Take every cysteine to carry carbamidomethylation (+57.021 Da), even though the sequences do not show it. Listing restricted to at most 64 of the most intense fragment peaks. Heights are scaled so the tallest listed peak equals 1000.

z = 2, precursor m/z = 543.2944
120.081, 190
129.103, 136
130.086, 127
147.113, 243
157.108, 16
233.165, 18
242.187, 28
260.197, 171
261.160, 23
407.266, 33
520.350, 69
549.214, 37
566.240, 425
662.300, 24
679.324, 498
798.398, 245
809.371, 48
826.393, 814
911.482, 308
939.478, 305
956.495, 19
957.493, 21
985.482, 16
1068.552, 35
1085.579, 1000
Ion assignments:
  1085.579 p
  826.393 b6
  679.324 b5
  566.240 b4
  911.482 a7
  939.478 b7
  798.398 a6
  147.113 y1
  120.081 immonium F
  260.197 y2
  129.103 y1-H2O
  130.086 y1-NH3
  520.350 y4
  809.371 b6-NH3
  549.214 b4-NH3
  407.266 y3
  242.187 y2-H2O
  662.300 b5-NH3
  261.160 internal LF
  233.165 internal LF-CO
Match: RMYDLFLK, probability 0.99
Mods: none; Formula: C51H80N12O12S; Mass error: +0.3 ppm; Share of listed intensity explained: 98%; Bond coverage: 4 of 7; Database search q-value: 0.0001; Measured neutral mass: 1084.574 Da

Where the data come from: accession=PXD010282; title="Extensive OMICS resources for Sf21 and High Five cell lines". Species in the dataset: Spodoptera frugiperda and Trichoplusia ni. Proteolysis: trypsin. Charge deconvolution was applied to those fragments whose charge was readable.